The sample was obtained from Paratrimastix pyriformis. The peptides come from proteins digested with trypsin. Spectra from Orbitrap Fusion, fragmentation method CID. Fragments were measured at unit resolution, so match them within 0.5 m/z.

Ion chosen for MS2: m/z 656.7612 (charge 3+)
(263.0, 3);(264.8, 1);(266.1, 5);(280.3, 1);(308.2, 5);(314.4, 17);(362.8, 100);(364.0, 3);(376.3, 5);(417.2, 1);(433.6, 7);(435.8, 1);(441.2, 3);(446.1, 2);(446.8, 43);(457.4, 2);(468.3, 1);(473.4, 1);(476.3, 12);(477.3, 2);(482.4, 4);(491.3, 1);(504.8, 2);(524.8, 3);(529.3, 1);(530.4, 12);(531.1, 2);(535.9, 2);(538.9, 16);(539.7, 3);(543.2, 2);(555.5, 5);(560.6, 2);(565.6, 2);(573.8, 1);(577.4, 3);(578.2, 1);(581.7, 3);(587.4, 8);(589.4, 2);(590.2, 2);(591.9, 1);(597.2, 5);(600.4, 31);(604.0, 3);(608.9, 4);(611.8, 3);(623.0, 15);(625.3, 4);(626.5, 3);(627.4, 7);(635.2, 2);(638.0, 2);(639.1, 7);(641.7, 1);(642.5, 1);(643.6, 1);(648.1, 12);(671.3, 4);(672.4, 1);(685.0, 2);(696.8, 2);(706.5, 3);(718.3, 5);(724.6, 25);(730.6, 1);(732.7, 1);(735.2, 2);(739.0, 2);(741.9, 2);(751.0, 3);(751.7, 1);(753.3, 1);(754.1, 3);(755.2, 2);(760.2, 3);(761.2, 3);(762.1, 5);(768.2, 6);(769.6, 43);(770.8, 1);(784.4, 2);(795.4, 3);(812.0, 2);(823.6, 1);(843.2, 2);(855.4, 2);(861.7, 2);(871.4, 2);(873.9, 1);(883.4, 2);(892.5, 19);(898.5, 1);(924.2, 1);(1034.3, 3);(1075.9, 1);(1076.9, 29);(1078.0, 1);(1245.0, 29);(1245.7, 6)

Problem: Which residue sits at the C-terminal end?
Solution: That is lysine (K).

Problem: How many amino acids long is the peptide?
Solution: It has 15 residues.

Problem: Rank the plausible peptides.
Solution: (+229.16)-LLSLLPPLPAPPPGK(+229.16) - 99%

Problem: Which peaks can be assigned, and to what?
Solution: y5²⁺ 362.8 | b5 769.6 | y7²⁺ 446.8 | y10²⁺ 600.4 | b10 1245.0 | b8 1076.9 | y5 724.6 | y7 892.5 | y4²⁺ 314.4 | b8²⁺ 538.9 | b10²⁺ 623.0 | y11-H2O²⁺ 648.1 | y3 530.4 | y4 627.4 | y1 376.3 | b7²⁺ 482.4 | y5-H2O 706.5 | b8 13C 1078.0

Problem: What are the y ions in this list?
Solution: y1, y3, y4, y5, y7 and y10.

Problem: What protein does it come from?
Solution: Cell wall regulatory locus protein (PAPYR_3051, A0ABQ8UNN9), residues 1555 to 1569.